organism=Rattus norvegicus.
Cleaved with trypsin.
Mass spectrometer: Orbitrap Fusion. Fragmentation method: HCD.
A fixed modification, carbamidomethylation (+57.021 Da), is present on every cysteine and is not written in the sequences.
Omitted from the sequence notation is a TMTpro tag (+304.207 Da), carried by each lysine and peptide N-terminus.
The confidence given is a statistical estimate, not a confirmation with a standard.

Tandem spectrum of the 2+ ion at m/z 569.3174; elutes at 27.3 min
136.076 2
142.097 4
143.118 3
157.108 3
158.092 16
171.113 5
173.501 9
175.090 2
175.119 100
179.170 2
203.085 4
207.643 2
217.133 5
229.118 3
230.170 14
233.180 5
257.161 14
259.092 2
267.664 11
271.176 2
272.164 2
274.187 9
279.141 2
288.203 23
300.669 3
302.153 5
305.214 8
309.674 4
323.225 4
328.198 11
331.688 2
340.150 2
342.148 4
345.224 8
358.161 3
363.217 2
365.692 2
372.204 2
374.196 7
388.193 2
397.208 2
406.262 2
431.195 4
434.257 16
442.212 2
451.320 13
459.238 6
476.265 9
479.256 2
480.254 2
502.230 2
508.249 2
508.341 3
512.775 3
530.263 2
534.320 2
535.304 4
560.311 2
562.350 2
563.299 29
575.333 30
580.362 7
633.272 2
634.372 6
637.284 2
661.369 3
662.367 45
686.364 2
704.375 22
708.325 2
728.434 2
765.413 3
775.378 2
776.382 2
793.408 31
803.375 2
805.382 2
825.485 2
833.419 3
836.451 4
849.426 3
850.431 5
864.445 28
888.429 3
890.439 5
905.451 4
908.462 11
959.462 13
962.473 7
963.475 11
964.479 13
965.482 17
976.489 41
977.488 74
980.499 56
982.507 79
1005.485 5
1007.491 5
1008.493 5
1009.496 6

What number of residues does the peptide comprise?
7 residues in total.

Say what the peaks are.
175.119: y_1, 274.187: y_2, 345.224: y_3, 476.265: y_4, 575.333: y_5, 704.375: y_6, 434.257: b_1, 563.299: b_2, 662.367: b_3, 793.408: b_4, 864.445: b_5, 157.108: y_1-H2O, 158.092: y_1-NH3, 257.161: y_2-NH3, 328.198: y_3-NH3, 459.238: y_4-NH3, 686.364: y_6-H2O, 406.262: a_1, 535.304: a_2, 634.372: a_3, 765.413: a_4, 836.451: a_5, 560.311: prec-H2O++, 302.153: int(VMA), 431.195: int(EVMA), 305.214: cleaved tag

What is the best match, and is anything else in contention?
EEVMAVR (prob. 0.99)

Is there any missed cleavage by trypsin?
Missed sites: 0.

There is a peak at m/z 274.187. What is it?
m/z 274.187 is y_2: the last 2 residues (VR), charge 1+.